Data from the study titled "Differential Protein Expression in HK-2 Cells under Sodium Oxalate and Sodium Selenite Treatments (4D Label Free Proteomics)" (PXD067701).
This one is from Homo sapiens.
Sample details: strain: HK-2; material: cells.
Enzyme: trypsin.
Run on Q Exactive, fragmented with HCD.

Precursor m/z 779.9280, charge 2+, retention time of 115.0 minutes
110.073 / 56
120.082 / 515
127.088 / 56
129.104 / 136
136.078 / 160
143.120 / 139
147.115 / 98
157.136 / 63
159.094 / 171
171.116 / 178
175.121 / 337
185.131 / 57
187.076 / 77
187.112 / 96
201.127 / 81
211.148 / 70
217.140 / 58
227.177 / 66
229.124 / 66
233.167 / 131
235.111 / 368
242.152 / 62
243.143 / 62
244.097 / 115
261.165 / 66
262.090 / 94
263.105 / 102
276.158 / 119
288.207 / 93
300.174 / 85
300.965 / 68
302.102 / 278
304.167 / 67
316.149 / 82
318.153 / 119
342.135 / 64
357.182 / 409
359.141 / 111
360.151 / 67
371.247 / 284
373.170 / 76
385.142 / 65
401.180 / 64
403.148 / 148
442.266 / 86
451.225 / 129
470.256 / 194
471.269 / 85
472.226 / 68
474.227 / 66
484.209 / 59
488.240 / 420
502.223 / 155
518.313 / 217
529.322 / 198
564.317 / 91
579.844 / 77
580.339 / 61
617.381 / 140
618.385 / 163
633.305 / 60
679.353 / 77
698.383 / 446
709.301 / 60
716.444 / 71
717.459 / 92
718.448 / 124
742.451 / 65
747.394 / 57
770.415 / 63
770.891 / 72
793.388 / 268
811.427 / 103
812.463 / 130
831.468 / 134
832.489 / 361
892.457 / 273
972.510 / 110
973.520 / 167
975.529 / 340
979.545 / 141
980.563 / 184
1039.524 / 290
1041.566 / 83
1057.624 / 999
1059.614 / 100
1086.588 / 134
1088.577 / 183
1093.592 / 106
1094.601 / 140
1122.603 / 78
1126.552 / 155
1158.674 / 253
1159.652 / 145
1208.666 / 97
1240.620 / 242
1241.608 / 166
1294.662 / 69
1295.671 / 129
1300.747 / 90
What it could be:
* GEDVTPQNFLAVLR, near certain
Elemental formula: C69H111N19O22
Cleavages seen: 8 of 13
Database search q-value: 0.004
Species: Homo sapiens
Order not fixed by the main ion series: G1-E2, P6-Q7, F9-V12
Peak annotations: imm F 120.08, y1 175.12, b2 187.08, y2 288.21, b3 302.10, a5 474.23, b5-H2O 484.21, b5 502.22, y9++ 529.32, y10++ 579.84, y6 718.45, y7 832.49, y9 1057.62, y10 1158.67